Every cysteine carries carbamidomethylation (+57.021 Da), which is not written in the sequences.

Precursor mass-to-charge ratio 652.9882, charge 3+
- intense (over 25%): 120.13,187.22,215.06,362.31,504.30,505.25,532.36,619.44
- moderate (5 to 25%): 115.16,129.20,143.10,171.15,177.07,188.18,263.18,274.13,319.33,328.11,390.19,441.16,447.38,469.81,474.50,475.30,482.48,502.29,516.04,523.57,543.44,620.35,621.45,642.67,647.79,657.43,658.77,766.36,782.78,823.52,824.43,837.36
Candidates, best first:
- TLFLQAPTFDGFDGGAGSR: very strong, 99%
Molecular formula: C88H129N23O28; Mass error: +2.6 ppm; Intensity explained: 62%; Bonds covered: 13 of 18; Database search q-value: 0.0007; Organism: Methylorubrum extorquens; Observed mass: 1955.943 Da; Order taken from the database: T1-L2, Q5-A6, P7-T8, G17-R19
Peak labels:
  319.33 y3 +GSR
  390.19 y4 +A
  447.38 y5 +G
  504.30 y6 +G
  619.44 y7 +D
  766.36 y8 +F
  823.52 y9 +G
  469.81 y10++ +D
  543.44 y11++ +F
  642.67 y13++ +PT
  215.06 b2 +TL
  362.31 b3 +F
  475.30 b4 +L
  657.43 b6-NH3
  187.22 a2
  120.13 imm(F)
  505.25 y6 iso1
  620.35 y7 iso1

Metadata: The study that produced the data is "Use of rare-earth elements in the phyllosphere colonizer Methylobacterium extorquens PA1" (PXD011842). organism=Methylorubrum extorquens PA1. Conditions of this sample: strain: PA1; material: bacterial cells. The protein sample was treated with trypsin for digestion. Instrument used: Orbitrap Fusion. Fragmentation used: HCD. The fragment scans are low resolution (about ±0.5 m/z).